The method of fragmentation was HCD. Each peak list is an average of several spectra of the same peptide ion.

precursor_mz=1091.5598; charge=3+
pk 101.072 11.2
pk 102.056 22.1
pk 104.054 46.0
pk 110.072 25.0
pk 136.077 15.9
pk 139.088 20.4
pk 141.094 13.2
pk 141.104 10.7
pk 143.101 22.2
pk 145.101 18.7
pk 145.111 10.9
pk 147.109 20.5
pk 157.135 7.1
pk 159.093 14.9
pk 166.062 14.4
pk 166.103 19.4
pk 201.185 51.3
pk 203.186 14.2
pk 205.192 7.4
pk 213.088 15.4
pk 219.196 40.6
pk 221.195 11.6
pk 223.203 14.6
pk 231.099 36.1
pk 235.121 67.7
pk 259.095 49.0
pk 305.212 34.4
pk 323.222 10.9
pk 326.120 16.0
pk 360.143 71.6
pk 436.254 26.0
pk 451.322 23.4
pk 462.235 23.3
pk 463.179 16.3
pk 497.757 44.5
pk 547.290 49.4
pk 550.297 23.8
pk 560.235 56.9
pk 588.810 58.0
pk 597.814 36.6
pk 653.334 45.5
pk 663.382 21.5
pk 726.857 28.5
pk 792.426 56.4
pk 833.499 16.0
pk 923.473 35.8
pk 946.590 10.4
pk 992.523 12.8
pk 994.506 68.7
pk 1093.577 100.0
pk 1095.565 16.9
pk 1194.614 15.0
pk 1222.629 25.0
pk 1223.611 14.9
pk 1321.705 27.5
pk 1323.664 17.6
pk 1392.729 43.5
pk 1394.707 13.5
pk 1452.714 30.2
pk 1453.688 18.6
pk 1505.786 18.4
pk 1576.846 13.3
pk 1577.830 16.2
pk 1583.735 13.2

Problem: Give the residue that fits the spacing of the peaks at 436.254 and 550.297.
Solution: Observed 114.043, residue mass 114.043, matched to asparagine (N).

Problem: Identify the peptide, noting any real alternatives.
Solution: (itraq8)-MNLEMAVTEEMLAIAVETK(itraq8)PHFC(cam)
Confidence: 99%
Competing matches: none in contention

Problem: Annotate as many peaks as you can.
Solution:
m/z 102.06: E immonium
m/z 104.05: M immonium
m/z 110.07: H immonium
m/z 213.09: internal TE-H2O
m/z 231.10: internal TE
m/z 235.12: internal PH
m/z 259.10: internal EE
m/z 305.21: whole tag
m/z 326.12: y2
m/z 360.14: internal TEE
m/z 436.25: b1
m/z 463.18: y3
m/z 547.29: y6²⁺
m/z 550.30: b2
m/z 560.24: y4
m/z 663.38: b3
m/z 792.43: b4
m/z 923.47: b5
m/z 992.52: y5
m/z 994.51: b6
m/z 1093.58: b7
m/z 1194.61: b8
m/z 1222.63: y7
m/z 1321.71: y8
m/z 1323.66: b9
m/z 1392.73: y9
m/z 1452.71: b10
m/z 1505.79: y10
m/z 1576.85: y11
m/z 1577.83: y11 M+1
m/z 1583.74: b11

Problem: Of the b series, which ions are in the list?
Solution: b1, b2, b3, b4, b5, b6, b7, b8, b9, b10 and b11.

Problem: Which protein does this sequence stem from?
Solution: Pyridoxine 5'-phosphate synthase (pdxJ, P0A794), residues 69 to 91.